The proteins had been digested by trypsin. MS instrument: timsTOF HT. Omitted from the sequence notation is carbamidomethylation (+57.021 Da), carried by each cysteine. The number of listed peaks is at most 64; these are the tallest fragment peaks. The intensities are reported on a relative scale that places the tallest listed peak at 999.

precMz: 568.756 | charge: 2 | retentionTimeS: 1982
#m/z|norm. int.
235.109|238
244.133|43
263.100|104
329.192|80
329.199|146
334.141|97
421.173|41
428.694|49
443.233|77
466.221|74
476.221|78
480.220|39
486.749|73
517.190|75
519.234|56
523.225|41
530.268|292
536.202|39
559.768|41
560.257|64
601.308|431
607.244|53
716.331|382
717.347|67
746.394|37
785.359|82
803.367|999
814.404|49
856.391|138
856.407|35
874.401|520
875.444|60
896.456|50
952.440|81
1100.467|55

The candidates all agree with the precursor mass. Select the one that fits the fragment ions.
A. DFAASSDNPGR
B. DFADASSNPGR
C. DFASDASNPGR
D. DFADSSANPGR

Option C.

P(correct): 99%
What each peak is:
235.109: a2
263.100: b2
329.192: y3
334.141: b3
421.173: b4
428.694: y9-H2O²⁺
443.233: y4
530.268: y5
536.202: b5
601.308: y6
607.244: b6
716.331: y7
785.359: y8-H2O
803.367: y8
856.391: y9-H2O
874.401: y9